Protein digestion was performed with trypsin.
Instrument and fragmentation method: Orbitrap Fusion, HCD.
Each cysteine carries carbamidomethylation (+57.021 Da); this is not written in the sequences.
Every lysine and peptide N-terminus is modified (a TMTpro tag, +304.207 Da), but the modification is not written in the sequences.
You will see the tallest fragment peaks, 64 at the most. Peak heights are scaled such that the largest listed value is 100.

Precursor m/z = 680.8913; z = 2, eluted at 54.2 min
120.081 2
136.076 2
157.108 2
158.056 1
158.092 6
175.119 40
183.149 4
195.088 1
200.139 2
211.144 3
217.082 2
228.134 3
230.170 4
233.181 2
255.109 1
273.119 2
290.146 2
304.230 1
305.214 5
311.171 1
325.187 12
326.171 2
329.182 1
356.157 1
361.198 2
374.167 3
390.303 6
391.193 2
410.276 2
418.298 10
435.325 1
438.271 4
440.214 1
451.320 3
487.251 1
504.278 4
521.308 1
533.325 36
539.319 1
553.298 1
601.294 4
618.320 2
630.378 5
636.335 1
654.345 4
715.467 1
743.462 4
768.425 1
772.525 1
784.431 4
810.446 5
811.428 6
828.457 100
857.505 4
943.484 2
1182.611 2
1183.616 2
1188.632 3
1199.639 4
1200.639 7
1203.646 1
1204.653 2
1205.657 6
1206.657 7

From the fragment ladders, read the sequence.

The precursor sits at m/z 680.8913 with charge 2+, so the neutral mass is 1359.768 Da.

y series | from C-terminus | start H2O + H+ (19.018):
y1 175.119: +156.101 = R
y2 290.146: +115.027 = D
y3 391.193: +101.047 = T
y4 504.278: +113.085 = L/I
y5 618.320: +114.042 = N
y7 828.457: +210.137 = a gap that may be L/I + P (this step gives no order)
y8 943.484: +115.027 = D
Gap from the last y ion to MH+: 417.29 = L/I with the terminal +304.21

b ladder as read from the N-terminus, with a proton (1.007) as the base:
b1 418.298: +417.291 = L/I with the terminal +304.21
b2 533.325: +115.027 = D
b3 630.378: +97.053 = P
b4 743.462: +113.084 = L/I
b5 857.505: +114.043 = N

Matched peptide: LDPINLTDR. Calculated mass: 1359.768 Da. The mass differences alone cannot distinguish L from I.

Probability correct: 99%
Annotated peaks: 175.119 = y1; 290.146 = y2; 391.193 = y3; 504.278 = y4; 618.320 = y5; 828.457 = y7; 943.484 = y8; 418.298 = b1; 533.325 = b2; 630.378 = b3; 743.462 = b4; 857.505 = b5; 157.108 = y1-H2O; 158.092 = y1-NH3; 273.119 = y2-NH3; 374.167 = y3-NH3; 487.251 = y4-NH3; 601.294 = y5-NH3; 810.446 = y7-H2O; 811.428 = y7-NH3; 390.303 = a1; 715.467 = a4; 183.149 = internal PI-CO; 200.139 = internal IN-CO; 211.144 = internal PI; 217.082 = internal TD; 228.134 = internal IN; 311.171 = internal NLT-H2O; 325.187 = internal PIN; 326.171 = internal DPI; 329.182 = internal NLT; 438.271 = internal PINL; 440.214 = internal DPIN; 539.319 = internal PINLT; 654.345 = internal PINLTD; 305.214 = whole tag